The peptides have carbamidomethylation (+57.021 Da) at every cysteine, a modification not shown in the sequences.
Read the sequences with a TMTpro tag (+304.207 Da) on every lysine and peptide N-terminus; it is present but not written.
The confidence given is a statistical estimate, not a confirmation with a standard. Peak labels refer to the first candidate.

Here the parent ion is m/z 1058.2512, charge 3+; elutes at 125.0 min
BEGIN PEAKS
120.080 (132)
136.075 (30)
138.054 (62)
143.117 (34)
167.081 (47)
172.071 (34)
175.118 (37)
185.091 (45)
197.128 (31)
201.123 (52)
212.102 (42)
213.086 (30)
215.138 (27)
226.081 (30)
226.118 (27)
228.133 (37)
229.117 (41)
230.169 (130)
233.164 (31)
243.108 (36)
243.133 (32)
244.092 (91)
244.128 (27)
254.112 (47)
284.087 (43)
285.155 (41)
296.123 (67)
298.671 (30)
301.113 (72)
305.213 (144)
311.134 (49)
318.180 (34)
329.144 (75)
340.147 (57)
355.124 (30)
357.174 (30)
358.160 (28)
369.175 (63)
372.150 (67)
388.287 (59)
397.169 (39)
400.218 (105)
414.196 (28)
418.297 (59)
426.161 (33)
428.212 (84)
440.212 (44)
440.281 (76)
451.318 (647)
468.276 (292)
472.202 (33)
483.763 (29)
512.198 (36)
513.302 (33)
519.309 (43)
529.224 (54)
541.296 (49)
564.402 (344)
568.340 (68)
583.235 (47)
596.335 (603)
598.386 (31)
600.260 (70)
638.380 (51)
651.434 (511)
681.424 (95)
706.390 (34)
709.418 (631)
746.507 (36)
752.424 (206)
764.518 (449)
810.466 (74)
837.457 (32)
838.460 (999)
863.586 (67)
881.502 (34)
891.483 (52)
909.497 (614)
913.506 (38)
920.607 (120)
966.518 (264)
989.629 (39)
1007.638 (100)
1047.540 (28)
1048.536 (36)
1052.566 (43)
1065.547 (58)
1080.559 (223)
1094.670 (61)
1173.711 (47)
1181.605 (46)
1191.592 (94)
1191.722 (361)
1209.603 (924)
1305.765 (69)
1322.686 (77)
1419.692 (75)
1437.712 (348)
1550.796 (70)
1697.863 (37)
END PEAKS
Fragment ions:
451.318  y1+ +K
564.402  y2+ +L
651.434  y3+ +S
764.518  y4+ +L
863.586  y5+ +V
920.607  y6+ +G
1007.638  y7+ +S
1094.670  y8+ +S
1191.722  y9+ +P
1305.765  y10+ +N
468.276  b1+ +Y
596.335  b2+ +Q
709.418  b3+ +I
838.460  b4+ +E
909.497  b5+ +A
966.518  b6+ +G
1080.559  b7+ +N
1209.603  b8+ +E
1322.686  b9+ +L
1437.712  b10+ +D
1550.796  b11+ +L
1697.863  b12+ +F
746.507  y4-H2O+
989.629  y7-H2O+
1173.711  y9-H2O+
891.483  b5-H2O+
1191.592  b8-H2O+
1419.692  b10-H2O+
440.281  a1+
568.340  a2+
681.424  a3+
810.466  a4+
881.502  a5+
1181.605  a8+
1052.566  p-NH3+++
167.081  internal-PS-H2O
172.071  internal-GN
185.091  internal-PS
201.123  internal-LS
212.102  internal-NP
215.138  internal-IE-CO
226.081  internal-NE-H2O
226.118  internal-SGV-H2O
228.133  internal-LN
229.117  internal-LD
243.108  internal-AGN
243.133  internal-IE
244.092  internal-NE
244.128  internal-SGV
285.155  internal-GLN
301.113  internal-GNE
318.180  internal-LFG
329.144  internal-PSSG
340.147  internal-ELD-H2O
357.174  internal-NEL
358.160  internal-ELD
372.150  internal-EAGN
414.196  internal-GNEL
428.212  internal-PSSGV
472.202  internal-NELD
541.296  internal-PSSGVL
120.080  imm. F
136.075  imm. Y
305.213  whole tag
Putative peptide: YQIEAGNELDLFGLNPSSGVLSLK
Probability correct: 99%
Modifications: only the fixed ones | Elemental formula: C131[13C]14H232N30[15N]4O44 | Calculated mass: 3171.7313 Da | Intensity explained: 84% | Species: Mus musculus | Order taken from the database: G13-L14

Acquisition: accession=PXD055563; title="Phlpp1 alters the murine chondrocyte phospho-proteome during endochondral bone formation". Sample from Mus musculus. Sample conditions: material: chondrocytes; extract: total protein (unenriched); fraction: 11. The protease here was trypsin. The peptides were measured on Orbitrap Fusion Lumos.